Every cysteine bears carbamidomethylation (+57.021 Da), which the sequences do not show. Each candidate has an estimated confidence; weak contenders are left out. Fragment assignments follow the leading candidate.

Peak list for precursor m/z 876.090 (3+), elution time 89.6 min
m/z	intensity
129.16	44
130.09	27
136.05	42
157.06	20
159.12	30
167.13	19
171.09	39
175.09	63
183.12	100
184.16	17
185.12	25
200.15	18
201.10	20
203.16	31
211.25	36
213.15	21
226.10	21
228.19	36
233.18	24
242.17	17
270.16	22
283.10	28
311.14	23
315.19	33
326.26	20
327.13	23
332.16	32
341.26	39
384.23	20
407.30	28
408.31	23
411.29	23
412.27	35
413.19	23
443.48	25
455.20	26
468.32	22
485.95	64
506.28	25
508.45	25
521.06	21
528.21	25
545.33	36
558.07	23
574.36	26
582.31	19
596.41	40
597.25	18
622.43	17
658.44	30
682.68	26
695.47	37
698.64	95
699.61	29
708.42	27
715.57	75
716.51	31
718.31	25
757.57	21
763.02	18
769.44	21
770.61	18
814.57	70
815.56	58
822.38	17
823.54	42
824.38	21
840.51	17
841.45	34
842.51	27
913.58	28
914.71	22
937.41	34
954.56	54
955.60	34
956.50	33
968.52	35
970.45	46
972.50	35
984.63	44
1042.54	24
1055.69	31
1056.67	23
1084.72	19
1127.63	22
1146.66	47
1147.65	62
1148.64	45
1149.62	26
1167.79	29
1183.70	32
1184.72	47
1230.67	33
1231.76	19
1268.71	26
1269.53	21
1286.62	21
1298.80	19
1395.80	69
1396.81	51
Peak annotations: {"407.30": "y(3)+", "508.45": "y(4)+", "622.43": "y(5)+", "769.44": "y(6)+", "840.51": "y(7)+", "1042.54": "y(9)+", "171.09": "b(2)+", "228.19": "b(3)+", "968.52": "b(9)+", "129.16": "y(1)-H2O+", "822.38": "y(7)-H2O+", "200.15": "a(3)+", "136.05": "immonium Y", "159.12": "immonium W"}
Proposed sequence: LGGPQTYNHYPIGWAMAFNTPYK
Confidence: confident, 99%
PTMs: none
Calculated monoisotopic mass: 2625.2475 Da
Matched intensity: 12%
Bond coverage: 9 of 22
Measured neutral mass: 2625.248 Da

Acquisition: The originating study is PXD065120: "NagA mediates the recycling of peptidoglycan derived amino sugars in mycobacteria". The sample under study is from Mycolicibacterium smegmatis. Cells grown in 7H9 to OD600 0.8, lysed by lysozyme, bead-beating and sonication; proteins run briefly on SDS-PAGE, in-gel trypsin digestion; nanoLC on Orbitrap Fusion, HCD, label-free. Recorded for this sample: material: whole cells; medium: Middlebrook 7H9; time: mid-exponential phase (OD600 0.8); genotype: wild type. The protease here was trypsin. The instrument in this experiment was Orbitrap Fusion. Expect fragment mass errors of up to 0.5 m/z.